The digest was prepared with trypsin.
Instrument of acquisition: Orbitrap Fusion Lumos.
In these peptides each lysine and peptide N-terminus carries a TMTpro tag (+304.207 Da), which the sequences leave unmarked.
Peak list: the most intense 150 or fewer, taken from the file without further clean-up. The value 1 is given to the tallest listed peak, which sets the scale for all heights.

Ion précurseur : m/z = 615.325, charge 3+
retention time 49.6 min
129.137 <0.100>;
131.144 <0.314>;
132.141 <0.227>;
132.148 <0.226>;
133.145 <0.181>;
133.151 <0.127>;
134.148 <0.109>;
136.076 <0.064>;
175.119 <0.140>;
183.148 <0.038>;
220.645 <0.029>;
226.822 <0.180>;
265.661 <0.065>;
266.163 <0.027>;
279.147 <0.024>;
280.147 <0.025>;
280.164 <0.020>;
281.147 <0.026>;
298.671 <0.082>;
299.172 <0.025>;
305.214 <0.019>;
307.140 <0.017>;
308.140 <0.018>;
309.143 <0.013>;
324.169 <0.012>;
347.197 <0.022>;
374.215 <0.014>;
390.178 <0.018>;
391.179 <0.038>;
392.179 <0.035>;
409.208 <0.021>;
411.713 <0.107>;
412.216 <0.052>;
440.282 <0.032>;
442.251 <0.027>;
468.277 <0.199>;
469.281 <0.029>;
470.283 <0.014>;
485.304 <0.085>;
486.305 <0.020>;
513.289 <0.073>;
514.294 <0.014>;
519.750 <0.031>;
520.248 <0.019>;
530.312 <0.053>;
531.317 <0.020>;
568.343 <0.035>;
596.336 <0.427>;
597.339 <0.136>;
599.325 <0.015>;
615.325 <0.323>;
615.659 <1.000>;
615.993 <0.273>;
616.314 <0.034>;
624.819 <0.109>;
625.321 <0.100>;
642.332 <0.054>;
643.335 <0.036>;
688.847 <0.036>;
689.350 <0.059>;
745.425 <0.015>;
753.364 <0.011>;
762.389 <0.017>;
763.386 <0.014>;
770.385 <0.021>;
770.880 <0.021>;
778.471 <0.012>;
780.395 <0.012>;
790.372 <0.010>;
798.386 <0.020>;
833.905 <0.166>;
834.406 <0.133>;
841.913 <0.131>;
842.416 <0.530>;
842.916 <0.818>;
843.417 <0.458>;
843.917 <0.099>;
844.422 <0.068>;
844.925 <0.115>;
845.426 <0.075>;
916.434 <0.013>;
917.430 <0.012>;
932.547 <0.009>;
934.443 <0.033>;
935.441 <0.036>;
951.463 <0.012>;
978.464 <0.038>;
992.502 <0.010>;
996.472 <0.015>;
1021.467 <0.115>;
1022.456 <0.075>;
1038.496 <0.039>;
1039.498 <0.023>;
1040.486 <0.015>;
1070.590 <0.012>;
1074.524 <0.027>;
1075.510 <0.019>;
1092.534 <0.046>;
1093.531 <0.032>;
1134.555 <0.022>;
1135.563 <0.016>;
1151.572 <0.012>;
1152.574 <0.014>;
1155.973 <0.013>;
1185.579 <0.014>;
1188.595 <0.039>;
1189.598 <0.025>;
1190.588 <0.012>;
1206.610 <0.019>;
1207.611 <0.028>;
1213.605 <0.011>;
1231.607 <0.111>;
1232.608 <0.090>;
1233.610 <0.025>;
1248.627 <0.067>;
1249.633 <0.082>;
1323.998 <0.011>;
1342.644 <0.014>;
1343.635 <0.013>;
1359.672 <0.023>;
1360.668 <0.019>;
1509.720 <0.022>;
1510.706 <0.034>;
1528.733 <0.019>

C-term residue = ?
R = arginine.

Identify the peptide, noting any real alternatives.
YQPLSEYEAQRR [98%]

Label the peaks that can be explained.
* 175.119 = y1+
* 530.312 = y4+
* 265.661 = y4++
* 411.713 = y6++
* 951.463 = y7+
* 1038.496 = y8+
* 519.750 = y8++
* 1151.572 = y9+
* 1248.627 = y10+
* 624.819 = y10++
* 688.847 = y11++
* 468.277 = b1+
* 596.336 = b2+
* 442.251 = y3-NH3+
* 513.289 = y4-NH3+
* 642.332 = y5-NH3+
* 934.443 = y7-NH3+
* 1021.467 = y8-NH3+
* 1134.555 = y9-NH3+
* 1231.607 = y10-NH3+
* 1359.672 = y11-NH3+
* 440.282 = a1+
* 568.343 = a2+
* 615.325 = prec+++
* 136.076 = Y immonium
* 305.214 = tag ion
* 129.137 = tag reporter
* 131.144 = tag reporter
* 132.141 = tag reporter
* 132.148 = tag reporter
* 133.145 = tag reporter
* 133.151 = tag reporter
* 134.148 = tag reporter
* 266.163 = y4++ M+1
* 412.216 = y6++ M+1
* 469.281 = b1+ M+1
* 470.283 = b1+ M+2
* 514.294 = y4-NH3+ M+1
* 520.248 = y8++ M+1
* 531.317 = y4+ M+1
* 597.339 = b2+ M+1
* 625.321 = y10++ M+1
* 643.335 = y5-NH3+ M+1
* 689.350 = y11++ M+1
* 935.441 = y7-NH3+ M+1
* 1039.498 = y8+ M+1
* 1135.563 = y9-NH3+ M+1
* 1152.574 = y9+ M+1
* 1232.608 = y10-NH3+ M+1
* 1233.610 = y10-NH3+ M+2
* 1249.633 = y10+ M+1
* 1360.668 = y11-NH3+ M+1